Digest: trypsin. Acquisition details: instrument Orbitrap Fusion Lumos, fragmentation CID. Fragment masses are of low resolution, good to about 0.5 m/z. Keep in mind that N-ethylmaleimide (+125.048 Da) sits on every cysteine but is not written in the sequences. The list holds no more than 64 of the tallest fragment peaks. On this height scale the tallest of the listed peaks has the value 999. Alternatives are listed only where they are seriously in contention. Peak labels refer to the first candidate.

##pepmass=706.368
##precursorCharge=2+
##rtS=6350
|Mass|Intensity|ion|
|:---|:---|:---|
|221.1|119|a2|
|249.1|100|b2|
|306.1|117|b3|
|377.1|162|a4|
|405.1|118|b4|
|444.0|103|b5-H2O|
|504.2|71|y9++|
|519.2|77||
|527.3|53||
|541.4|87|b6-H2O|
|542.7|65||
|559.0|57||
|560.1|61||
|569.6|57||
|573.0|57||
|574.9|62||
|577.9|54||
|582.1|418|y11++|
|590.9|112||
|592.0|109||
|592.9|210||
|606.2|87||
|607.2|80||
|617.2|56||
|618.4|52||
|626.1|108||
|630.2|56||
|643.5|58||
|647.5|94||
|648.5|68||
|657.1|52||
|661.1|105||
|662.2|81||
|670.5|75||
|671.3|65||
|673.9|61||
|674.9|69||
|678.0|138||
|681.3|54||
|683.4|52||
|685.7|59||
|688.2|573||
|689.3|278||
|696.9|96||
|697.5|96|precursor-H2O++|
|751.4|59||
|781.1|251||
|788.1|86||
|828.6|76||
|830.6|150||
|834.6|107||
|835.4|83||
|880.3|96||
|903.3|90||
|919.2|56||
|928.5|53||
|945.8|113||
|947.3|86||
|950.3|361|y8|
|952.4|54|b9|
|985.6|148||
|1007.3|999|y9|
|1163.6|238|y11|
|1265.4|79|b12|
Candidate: TFGVGPDFMTVLK
ID confidence: high
Modified residues: none | Molecular formula: C66H102N14O18S | Explained intensity: 39% | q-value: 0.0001 | Neutral mass: 1410.721 Da | Order taken from the database: T1-F2, P6-M9, T10-L12